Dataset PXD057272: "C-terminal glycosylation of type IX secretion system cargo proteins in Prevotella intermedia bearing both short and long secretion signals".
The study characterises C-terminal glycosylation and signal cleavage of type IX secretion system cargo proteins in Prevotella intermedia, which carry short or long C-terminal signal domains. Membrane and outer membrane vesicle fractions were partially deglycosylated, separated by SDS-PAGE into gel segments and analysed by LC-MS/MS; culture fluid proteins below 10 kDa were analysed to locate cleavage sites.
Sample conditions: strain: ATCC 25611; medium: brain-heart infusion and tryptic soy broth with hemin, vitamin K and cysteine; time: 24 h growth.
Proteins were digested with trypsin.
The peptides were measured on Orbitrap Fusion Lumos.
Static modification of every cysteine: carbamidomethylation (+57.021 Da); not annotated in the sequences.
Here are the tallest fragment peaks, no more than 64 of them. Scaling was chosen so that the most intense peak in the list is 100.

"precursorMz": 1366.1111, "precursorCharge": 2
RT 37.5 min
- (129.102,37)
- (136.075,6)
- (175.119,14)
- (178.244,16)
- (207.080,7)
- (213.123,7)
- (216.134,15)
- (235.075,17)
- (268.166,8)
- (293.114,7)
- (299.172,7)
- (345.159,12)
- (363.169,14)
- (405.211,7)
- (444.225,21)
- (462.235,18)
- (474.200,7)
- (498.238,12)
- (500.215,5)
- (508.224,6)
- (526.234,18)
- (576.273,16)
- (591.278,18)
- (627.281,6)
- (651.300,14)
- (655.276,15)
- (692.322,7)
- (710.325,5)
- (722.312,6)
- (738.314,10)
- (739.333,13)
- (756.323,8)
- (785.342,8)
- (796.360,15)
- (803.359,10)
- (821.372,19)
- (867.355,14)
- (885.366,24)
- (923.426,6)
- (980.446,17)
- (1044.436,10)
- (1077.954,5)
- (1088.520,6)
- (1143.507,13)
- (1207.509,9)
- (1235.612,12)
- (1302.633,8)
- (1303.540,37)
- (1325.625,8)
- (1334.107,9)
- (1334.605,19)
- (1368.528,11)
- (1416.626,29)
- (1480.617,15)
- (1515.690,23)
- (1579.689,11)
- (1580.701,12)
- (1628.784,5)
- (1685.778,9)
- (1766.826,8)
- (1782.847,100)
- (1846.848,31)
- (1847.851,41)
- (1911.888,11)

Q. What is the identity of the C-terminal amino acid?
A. R = arginine.

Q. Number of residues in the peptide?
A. Peptide length = 23 residues.

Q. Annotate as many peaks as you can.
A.
* 175.12 = y1 +R
* 405.21 = y3 +TE
* 576.27 = y5 +GN
* 739.33 = y6 +Y
* 1044.44 = y9 +GTM(+15.99)
* 1207.51 = y10 +Y
* 1480.62 = y12 +IC
* 1579.69 = y13 +V
* 1846.85 = y16 +PGL
* 235.08 = b2 +M(+15.99)S
* 363.17 = b3 +K
* 526.23 = b4 +Y
* 655.28 = b5 +E
* 756.32 = b6 +T
* 885.37 = b7 +E
* 923.43 = b16^2
* 722.31 = y6-NH3
* 980.45 = y9-CH4SO
* 1143.51 = y10-CH4SO
* 1303.54 = y11-CH4SO
* 1416.63 = y12-CH4SO
* 1515.69 = y13-CH4SO
* 1628.78 = y14-CH4SO
* 1782.85 = y16-CH4SO
* 1911.89 = y17-CH4SO
* 299.17 = b3-CH4SO
* 345.16 = b3-H2O
* 462.24 = b4-CH4SO
* 508.22 = b4-H2O
* 591.28 = b5-CH4SO
* 692.32 = b6-CH4SO
* 738.31 = b6-H2O
* 821.37 = b7-CH4SO
* 867.36 = b7-H2O
* 1088.52 = b10-CH4SO
* 207.08 = a2
* 498.24 = a4
* 627.28 = a5
* 1334.11 = precursor-CH4SO^2
* 268.17 = internal PGL
* 136.08 = imm Y
* 1334.61 = precursor-CH4SO^2+i
* 1580.70 = y13+i
* 1847.85 = y16+i

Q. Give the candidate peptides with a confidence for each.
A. M(+15.99)SKYETEPGLVICYGTM(+15.99)YGNTER [high, 99%]

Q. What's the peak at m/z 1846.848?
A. The annotation at m/z 1846.848 is y16, which stands for the last 16 residues (PGLVICYGTMYGNTER), charge 1+.

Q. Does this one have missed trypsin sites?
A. Yes: after K3 (1 in all).

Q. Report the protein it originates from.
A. FprA family A-type flavoprotein (CTM58_06920, A0A2M8TV93), residues 241 to 263 (not unique: other genes encoding it, 10).